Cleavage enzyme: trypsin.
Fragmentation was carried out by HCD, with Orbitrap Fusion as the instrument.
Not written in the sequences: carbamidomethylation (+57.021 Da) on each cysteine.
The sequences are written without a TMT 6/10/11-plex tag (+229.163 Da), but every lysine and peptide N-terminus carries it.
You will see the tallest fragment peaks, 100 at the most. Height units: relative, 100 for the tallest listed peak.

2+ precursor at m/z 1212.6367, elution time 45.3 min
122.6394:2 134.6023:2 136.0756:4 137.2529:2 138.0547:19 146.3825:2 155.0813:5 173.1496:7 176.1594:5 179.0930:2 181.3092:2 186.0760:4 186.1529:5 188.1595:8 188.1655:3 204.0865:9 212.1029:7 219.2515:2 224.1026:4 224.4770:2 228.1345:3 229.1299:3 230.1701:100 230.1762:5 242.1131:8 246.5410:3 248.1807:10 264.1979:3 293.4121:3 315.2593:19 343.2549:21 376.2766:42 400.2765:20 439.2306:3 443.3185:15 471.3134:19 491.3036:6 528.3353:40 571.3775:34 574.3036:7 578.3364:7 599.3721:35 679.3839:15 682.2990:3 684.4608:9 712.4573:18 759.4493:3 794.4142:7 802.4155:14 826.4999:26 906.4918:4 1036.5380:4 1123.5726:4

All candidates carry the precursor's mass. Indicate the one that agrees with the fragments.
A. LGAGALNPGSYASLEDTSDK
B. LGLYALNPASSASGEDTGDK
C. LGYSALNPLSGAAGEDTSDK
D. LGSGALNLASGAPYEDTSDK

A, peptide LGAGALNPGSYASLEDTSDK.

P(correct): 99%
Annotated peaks:
136.08,immonium Y
155.08,PG internal
212.10,NP internal
224.10,PGS-H2O internal
228.13,LN internal
230.17,whole tag
242.11,PGS internal
315.26,a1
343.25,b1
376.28,y1
400.28,b2
443.32,a3
471.31,b3
491.30,y2
528.34,b4
571.38,a5
578.34,y3
599.37,b5
679.38,y4
684.46,a6
712.46,b6
794.41,y5
826.50,b7
1036.54,y7
1123.57,y8